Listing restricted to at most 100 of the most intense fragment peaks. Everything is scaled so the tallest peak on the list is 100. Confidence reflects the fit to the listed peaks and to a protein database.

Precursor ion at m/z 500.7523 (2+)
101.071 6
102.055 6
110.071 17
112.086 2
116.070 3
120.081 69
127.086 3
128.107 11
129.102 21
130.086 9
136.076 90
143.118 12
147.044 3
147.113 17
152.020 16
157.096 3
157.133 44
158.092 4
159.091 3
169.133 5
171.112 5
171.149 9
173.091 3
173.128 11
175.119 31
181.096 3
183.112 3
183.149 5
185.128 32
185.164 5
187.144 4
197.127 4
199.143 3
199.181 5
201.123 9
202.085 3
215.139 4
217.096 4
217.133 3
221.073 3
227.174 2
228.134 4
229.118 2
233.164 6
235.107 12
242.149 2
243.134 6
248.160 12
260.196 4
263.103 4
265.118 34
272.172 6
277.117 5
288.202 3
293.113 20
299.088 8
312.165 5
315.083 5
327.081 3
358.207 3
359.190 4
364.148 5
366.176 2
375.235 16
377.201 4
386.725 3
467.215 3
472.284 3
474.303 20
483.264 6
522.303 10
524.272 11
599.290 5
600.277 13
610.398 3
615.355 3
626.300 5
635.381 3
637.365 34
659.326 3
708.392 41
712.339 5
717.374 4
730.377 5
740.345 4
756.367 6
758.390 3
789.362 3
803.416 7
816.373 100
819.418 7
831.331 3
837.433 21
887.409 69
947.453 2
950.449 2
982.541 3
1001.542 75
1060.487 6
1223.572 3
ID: YEALFETK (very strong)
Modifications: none
Monoisotopic mass: 999.4913 Da
Fragment annotation: 147.113: y1 | 248.160: y2 | 377.201: y3 | 524.272: y4 | 708.392: y6 | 837.433: y7 | 293.113: b2 | 364.148: b3 | 129.102: y1-H2O | 130.086: y1-NH3 | 359.190: y3-H2O | 819.418: y7-H2O | 265.118: a2 | 102.055: immonium E | 120.081: immonium F | 136.076: immonium Y

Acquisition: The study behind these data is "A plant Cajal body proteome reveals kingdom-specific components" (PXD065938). The biological material was derived from Nicotiana benthamiana. Conditions of this sample: material: leaf nuclear fractions and isolated Cajal bodies; extract: fluorescence-activated sorted nuclei and particles, crosslink reversed; method: label-free, Orbitrap Exploris 480, top20 HCD; pooled peak list. The peptides result from digestion with trypsin. Where isotope peaks gave a fragment's charge, it was converted to its singly charged m/z.